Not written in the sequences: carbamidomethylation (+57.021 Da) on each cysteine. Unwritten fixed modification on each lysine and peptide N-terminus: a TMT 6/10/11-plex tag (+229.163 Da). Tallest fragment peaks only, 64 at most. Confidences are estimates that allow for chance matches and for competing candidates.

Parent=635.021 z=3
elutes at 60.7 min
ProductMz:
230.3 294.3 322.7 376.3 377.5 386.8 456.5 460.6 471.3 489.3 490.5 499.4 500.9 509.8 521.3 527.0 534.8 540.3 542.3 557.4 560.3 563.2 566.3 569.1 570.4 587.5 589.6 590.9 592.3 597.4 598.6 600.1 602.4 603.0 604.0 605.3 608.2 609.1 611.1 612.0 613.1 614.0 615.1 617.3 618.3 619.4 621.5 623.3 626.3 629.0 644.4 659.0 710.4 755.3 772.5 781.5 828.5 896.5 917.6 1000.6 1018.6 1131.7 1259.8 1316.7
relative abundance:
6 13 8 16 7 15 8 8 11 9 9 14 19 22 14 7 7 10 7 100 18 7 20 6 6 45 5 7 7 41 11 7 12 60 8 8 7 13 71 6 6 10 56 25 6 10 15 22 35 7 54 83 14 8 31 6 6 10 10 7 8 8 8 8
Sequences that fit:
- TGQCLQTLQGPNK	99%
Modified residues: only the fixed ones
Chemical formula: C75[13C]8H141N21[15N]2O25S
Calculated mass: 1902.0399 Da
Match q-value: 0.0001
Protein: F-box/WD repeat-containing protein 7 (FBXW7, Q969H0)
Taxon: Homo sapiens
Residues whose order the peaks leave open: T1-Q6, P11-N12
Peak assignments:
294.3 y3++
322.7 y4++
376.3 y1
386.8 y5++
499.4 b3-NH3
500.9 b7-H2O++
509.8 b7++
557.4 b8-H2O++ or y8++
566.3 b8++
570.4 y3-NH3
587.5 y3
621.5 b9-H2O++
626.3 y4-H2O
644.4 y4
659.0 b10++
772.5 y5
917.6 b6
1000.6 b7-H2O
1018.6 b7
1131.7 b8
1259.8 b9
1316.7 b10

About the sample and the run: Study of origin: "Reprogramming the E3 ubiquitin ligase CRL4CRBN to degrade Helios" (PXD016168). The sample is from Homo sapiens. Conditions of this sample: run type: fraction series; strain: Jurkat; material: cells; health: T-cell acute lymphoblastic leukemia cell line; time: 4 hours; tmt channels: vehicle (DMSO) x3, ALV1 1 µM, ALV2 1 µM; fraction: 21. The proteins underwent trypsin digestion. Tandem mass spectra were obtained on Orbitrap Fusion Lumos by means of CID fragmentation. Low-resolution MS/MS; allow 0.5 m/z on fragment masses.